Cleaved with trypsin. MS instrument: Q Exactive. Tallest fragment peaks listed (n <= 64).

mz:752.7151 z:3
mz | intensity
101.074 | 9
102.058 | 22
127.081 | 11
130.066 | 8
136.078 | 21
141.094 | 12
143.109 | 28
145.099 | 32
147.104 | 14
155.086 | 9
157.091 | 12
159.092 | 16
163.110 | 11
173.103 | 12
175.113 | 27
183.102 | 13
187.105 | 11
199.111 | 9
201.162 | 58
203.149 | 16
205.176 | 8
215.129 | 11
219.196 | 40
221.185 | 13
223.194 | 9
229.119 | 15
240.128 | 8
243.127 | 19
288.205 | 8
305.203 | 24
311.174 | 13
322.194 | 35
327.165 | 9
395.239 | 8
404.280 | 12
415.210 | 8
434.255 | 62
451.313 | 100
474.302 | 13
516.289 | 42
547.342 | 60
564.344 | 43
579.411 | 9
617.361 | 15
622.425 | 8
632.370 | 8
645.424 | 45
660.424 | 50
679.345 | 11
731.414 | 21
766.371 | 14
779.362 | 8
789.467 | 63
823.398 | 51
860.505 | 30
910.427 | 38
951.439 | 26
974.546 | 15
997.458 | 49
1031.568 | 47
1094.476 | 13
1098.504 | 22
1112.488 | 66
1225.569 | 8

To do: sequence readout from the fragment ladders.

With a charge of 3+, the precursor at m/z 752.7151 amounts to 2255.123 Da as a neutral molecule.

Reading the y ions from the C-terminus, with water plus a proton (19.018) as the start:
y? 679.345: +660.327 = an unresolved gap
y? 766.371: +87.026 = S
y? 823.398: +57.027 = G
y? 910.427: +87.029 = S
y? 997.458: +87.031 = S
y? 1112.488: +115.030 = D
y? 1225.569: +113.081 = L/I
MH+ exceeds the last y ion by 1030.56, corresponding to an unresolved gap

b series, reading in from the N-terminus, initial value a proton (1.007):
b1 434.255: +433.248 = E with the terminal +304.21
b2 547.342: +113.087 = L/I
b3 660.424: +113.082 = L/I
b4 789.467: +129.043 = E
b5 860.505: +71.038 = A
b6 974.546: +114.041 = N
b7 1031.568: +57.022 = G

What the steps support is [iTRAQ8plex]-ELLEANGLDSSGS[660.327]; they leave the rest open. Read L as L or I.

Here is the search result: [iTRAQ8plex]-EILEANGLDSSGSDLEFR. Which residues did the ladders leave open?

660.327: DLEFR, 660.323 by calculation
Its calculated mass is 2255.122 Da, and the precursor gives 2255.123.

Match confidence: 0.99
Marked peaks: 229.119 [LD internal], 434.255 [b1], 547.342 [b2], 660.424 [b3], 679.345 [y5], 766.371 [y6], 789.467 [b4], 823.398 [y7], 860.505 [b5], 910.427 [y8], 974.546 [b6], 997.458 [y9], 1031.568 [b7], 1094.476 [y10-H2O], 1112.488 [y10], 1225.569 [y11]